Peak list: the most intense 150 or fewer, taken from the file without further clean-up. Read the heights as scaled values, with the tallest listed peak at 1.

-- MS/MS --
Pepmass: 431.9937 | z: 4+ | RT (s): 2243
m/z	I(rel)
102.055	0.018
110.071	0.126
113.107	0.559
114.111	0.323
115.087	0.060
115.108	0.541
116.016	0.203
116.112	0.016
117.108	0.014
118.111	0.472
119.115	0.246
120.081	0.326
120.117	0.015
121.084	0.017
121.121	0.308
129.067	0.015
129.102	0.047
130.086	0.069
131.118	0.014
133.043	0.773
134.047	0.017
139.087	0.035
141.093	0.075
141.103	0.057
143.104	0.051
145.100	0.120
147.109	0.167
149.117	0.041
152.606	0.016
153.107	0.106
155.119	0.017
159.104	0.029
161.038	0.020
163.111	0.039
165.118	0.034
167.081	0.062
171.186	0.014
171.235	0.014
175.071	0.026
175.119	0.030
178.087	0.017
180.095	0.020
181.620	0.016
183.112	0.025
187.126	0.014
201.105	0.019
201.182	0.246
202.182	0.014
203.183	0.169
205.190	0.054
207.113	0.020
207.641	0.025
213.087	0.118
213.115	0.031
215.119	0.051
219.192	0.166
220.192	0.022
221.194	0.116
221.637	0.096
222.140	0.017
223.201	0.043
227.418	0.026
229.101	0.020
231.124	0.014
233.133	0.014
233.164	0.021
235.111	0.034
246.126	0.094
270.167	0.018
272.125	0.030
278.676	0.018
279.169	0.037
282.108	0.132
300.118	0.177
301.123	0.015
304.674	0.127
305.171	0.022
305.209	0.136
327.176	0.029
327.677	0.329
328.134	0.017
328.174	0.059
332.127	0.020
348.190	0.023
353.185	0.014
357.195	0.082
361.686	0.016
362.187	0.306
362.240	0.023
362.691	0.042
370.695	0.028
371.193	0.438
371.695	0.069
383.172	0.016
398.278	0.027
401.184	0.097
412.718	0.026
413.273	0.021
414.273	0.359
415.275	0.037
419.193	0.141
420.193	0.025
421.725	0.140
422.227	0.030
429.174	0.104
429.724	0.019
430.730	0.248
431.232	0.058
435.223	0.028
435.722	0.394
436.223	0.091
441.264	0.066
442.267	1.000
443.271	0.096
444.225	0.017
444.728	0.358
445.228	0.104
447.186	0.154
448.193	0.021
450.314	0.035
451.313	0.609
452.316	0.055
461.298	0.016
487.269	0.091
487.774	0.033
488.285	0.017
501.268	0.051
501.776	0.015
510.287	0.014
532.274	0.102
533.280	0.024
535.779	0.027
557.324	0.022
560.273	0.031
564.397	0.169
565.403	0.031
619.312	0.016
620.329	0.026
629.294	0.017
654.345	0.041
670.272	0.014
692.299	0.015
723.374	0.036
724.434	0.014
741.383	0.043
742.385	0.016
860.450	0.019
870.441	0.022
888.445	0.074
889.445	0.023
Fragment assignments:
y1: 451.313
y2: 564.397
y3: 724.434
b1: 442.267
b1²⁺: 221.637
b2²⁺: 270.167
b3: 654.345
b3²⁺: 327.677
b4: 741.383
b4²⁺: 371.193
b5: 888.445
b5²⁺: 444.728
b6²⁺: 501.268
b4-H2O: 723.374
b4-H2O²⁺: 362.187
b5-H2O: 870.441
b5-H2O²⁺: 435.722
a1: 414.273
a5: 860.450
PN[Deamidated] internal: 213.087
PN[Deamidated]S-H2O internal: 282.108
PN[Deamidated]S internal: 300.118
SFI internal: 348.190
PN[Deamidated]SF internal: 447.186
imm. H: 110.071
imm. C(cam): 133.043
intact tag: 305.209
reporter ion: 113.107
reporter ion: 114.111
reporter ion: 115.108
reporter ion: 116.112
reporter ion: 117.108
reporter ion: 118.111
reporter ion: 119.115
reporter ion: 120.117
reporter ion: 121.121
imm. C(cam)+i: 134.047
b1²⁺+i: 222.140
PN[Deamidated]S internal+i: 301.123
b4-H2O²⁺+i: 362.691
b4²⁺+i: 371.695
a1+i: 415.275
b5-H2O²⁺+i: 436.223
b1+i: 443.271
b5²⁺+i: 445.228
PN[Deamidated]SF internal+i: 448.193
y1+i: 452.316
y2+i: 565.403
b4+i: 742.385
b5+i: 889.445
Rank 1: [iTRAQ8plex]-HPN[Deamidated]SFIC[Carbamidomethyl]LK[iTRAQ8plex], probability 98%
Chemical formula: C64[13C]14H125N19[15N]2O20S
Precursor mass error: -4.9 ppm
Share of listed intensity explained: 64%
Cleavages seen: 8 of 8
Measured neutral mass: 1723.946 Da
Residues the ladder does not order: none

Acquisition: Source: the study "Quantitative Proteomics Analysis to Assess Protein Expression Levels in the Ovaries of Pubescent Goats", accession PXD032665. In terms of species, the sample is from Capra hircus. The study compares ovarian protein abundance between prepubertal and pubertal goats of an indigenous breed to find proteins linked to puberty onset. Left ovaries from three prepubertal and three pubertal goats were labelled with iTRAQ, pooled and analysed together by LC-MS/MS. Recorded for this sample: strain: Anhui white goat; material: ovary; itraq mix: prepubertal and pubertal ovaries. Protein cleavage by trypsin. Mass spectrometer used: Q Exactive HF.